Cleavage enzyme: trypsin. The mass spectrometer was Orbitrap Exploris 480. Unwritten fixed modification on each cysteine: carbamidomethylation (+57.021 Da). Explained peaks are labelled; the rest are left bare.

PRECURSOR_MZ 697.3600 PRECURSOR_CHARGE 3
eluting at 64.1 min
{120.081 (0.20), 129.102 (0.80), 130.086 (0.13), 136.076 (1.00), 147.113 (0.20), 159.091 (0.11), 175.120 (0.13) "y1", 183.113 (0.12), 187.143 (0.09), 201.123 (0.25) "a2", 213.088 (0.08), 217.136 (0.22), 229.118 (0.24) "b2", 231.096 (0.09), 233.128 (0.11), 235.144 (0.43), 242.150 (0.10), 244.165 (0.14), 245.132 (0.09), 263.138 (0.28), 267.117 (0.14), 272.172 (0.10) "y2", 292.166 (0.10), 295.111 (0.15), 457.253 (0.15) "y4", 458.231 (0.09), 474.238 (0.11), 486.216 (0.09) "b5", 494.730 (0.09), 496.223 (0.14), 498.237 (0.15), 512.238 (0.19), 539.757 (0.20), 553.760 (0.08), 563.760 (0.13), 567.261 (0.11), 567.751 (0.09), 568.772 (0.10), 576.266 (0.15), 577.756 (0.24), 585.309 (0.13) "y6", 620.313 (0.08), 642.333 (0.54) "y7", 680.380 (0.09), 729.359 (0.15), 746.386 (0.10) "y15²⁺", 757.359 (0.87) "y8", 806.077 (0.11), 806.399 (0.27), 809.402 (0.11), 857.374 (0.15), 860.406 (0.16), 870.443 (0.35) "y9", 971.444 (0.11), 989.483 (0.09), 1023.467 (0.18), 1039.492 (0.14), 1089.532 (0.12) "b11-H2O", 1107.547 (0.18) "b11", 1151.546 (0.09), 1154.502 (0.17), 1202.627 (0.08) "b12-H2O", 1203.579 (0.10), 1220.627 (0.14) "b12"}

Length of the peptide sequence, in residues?
Its length is 21 residues.

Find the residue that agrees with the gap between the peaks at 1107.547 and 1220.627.
The gap comes to 113.080. The residue that fits is leucine or isoleucine (L/I), residue mass 113.084.

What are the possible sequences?
LN[+0.9840]GAEIHIGNSLLDGGAANPR
Probability: 98%
Could also be: none in contention

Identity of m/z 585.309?
m/z 585.309: y6, the last 6 residues (GAANPR), charge 1+.

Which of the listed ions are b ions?
b2, b5, b11 and b12.

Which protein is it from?
Fucose binding lectin (B5AXH0), residues 97 to 117.

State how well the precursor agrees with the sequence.
Since the calculated m/z is 697.3590, the error works out to +1.4 ppm.